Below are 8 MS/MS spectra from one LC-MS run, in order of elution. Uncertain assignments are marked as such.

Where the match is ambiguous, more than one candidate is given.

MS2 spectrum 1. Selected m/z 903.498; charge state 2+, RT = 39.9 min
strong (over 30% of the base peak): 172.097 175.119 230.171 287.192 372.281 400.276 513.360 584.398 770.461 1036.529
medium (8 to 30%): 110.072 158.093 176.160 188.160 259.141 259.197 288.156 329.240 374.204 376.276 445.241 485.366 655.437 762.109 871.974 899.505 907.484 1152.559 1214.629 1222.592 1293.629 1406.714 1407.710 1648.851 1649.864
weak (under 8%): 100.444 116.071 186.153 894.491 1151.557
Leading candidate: no peptide assigned

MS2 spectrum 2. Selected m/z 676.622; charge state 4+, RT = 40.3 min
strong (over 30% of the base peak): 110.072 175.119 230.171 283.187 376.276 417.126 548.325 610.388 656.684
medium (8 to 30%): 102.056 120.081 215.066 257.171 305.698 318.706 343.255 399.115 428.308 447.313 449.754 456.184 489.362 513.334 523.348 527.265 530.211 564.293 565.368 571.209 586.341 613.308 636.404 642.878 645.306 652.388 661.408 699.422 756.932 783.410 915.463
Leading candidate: no peptide assigned

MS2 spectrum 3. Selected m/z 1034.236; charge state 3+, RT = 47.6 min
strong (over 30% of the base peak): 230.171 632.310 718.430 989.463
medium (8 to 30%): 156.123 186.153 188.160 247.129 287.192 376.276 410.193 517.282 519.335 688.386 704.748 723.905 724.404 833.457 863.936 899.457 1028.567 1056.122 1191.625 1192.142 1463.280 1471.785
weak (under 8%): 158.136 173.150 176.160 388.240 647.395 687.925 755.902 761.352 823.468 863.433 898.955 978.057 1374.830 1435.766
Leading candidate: no reliable match

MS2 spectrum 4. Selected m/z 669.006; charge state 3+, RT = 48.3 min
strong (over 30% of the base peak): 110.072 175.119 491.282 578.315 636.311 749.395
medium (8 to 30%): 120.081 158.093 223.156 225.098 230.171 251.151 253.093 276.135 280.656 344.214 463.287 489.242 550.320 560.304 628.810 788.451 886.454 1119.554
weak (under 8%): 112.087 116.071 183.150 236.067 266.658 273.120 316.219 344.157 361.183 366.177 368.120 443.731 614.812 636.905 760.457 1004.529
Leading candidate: (tmt)-NFSPLTDDHLFQADR, almost certain
Chemical formula: C86[13C]4H134N23[15N]O28
Share of listed intensity explained: 93%
Interpreted peaks:
110.07,H immonium
112.09,R-17 immonium
120.08,F immonium
158.09,y1-17
175.12,y1
223.16,int. HL-28
225.10,int. DH-28
230.17,cleaved tag
251.15,int. HL
253.09,int. DH
273.12,y2-17
276.14,int. FQ
316.22,a1
344.16,y3-17
344.21,b1
361.18,y3
366.18,int. DHL
368.12,int. DDH
443.73,y7^2
463.29,a2
489.24,y4
491.28,b2
550.32,a3
560.30,b3-18
578.32,b3
628.81,b9^2
636.31,y5
749.40,y6
760.46,a5
788.45,b5
886.45,y7
1004.53,b7
1119.55,b8

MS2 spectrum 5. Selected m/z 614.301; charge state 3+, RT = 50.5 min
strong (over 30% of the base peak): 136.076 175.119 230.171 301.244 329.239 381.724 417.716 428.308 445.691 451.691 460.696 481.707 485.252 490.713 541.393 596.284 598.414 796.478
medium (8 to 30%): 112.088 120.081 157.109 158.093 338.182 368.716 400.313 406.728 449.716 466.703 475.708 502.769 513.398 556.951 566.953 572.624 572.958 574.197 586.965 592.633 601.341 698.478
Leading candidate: unidentified

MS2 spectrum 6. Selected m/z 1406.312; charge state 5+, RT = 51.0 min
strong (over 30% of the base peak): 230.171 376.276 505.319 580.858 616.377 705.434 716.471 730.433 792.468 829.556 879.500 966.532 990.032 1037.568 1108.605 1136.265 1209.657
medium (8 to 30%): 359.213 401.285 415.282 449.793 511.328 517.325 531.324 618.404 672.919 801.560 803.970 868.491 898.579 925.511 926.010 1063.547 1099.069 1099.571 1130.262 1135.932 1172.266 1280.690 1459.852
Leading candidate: unassigned

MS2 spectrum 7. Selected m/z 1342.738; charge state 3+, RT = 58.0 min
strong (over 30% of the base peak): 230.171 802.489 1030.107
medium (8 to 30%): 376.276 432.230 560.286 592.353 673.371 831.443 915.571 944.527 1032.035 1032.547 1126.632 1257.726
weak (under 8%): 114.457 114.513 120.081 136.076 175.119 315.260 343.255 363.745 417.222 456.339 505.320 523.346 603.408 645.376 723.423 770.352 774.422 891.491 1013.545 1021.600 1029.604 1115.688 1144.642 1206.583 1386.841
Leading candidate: unknown

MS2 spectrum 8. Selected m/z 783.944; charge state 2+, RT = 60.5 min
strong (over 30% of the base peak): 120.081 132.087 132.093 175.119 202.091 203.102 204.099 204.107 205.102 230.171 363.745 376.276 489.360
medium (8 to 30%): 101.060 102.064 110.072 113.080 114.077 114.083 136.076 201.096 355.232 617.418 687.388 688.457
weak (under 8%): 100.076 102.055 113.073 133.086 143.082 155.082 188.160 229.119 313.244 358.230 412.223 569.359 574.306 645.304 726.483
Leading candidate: none found

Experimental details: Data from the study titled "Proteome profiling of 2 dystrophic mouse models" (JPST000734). Sample origin: Mus musculus. Experimental condition: strain: C57BL/6 background; material: tibialis anterior muscle; health: mixed: healthy and Duchenne muscular dystrophy models; multiplexed genotypes: wild type, mdx, mdx52 (3 mice each); fraction: IEF fraction 36. The peptides come from proteins digested with trypsin. The peptide ions were fragmented by HCD; the mass spectrometer was Q Exactive.